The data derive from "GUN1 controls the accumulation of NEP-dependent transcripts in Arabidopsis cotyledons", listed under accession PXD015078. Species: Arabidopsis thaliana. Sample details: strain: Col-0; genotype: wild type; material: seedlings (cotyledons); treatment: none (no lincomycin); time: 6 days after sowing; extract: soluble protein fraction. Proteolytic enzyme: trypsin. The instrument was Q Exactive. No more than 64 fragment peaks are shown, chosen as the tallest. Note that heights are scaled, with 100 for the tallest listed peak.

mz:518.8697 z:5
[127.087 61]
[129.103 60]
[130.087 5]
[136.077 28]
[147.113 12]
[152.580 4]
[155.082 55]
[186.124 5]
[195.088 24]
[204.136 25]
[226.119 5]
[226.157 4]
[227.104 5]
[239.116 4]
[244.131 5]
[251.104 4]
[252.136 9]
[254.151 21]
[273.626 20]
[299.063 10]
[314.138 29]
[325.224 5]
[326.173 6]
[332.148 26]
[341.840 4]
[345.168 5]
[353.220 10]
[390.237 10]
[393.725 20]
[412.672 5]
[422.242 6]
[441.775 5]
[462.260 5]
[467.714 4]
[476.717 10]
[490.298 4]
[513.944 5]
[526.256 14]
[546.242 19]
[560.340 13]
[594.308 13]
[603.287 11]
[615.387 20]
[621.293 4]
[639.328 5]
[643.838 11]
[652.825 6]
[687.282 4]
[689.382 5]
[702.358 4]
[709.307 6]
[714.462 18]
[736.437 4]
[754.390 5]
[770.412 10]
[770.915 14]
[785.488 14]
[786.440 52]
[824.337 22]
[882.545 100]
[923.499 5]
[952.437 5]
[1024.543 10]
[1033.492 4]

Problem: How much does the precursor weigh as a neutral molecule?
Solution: 2589.312 Da = 5 × (m/z − 1.00728).

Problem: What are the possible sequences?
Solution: HGHVDYDKVPGVVYTHPEVASVGK, probability 99%

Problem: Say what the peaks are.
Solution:
PG-CO internal: 127.087
y1-H2O: 129.103
y1-NH3: 130.087
immonium Y: 136.077
y1: 147.113
PG internal: 155.082
y2-H2O: 186.124
b2: 195.088
y2: 204.136
PE internal: 227.104
TH internal: 239.116
DK internal: 244.131
VPG internal: 254.151
b5++: 273.626
b3-H2O: 314.138
KVP internal: 325.224
PEV internal: 326.173
b3: 332.148
VPGV internal: 353.220
y4: 390.237
y8++: 393.725
b7++: 412.672
y9++: 462.260
b8-H2O++: 467.714
b8++: 476.717
y15+++: 513.944
b9++: 526.256
b5: 546.242
y6: 560.340
y11++: 594.308
b11++: 603.287
y12++: 643.838
b12++: 652.825
y7: 689.382
b13++: 702.358
b6: 709.307
y15++: 770.412
y15++ isotope: 770.915
y8: 786.440
b7: 824.337
y9: 923.499
b8: 952.437
y10: 1024.543
b9-H2O: 1033.492

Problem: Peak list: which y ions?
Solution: y1, y2, y4, y6, y7, y8, y9, y10, y11, y12 and y15.

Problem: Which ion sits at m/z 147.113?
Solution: The ion at m/z 147.113 is y1, corresponding to the last residue (K), charge 1+.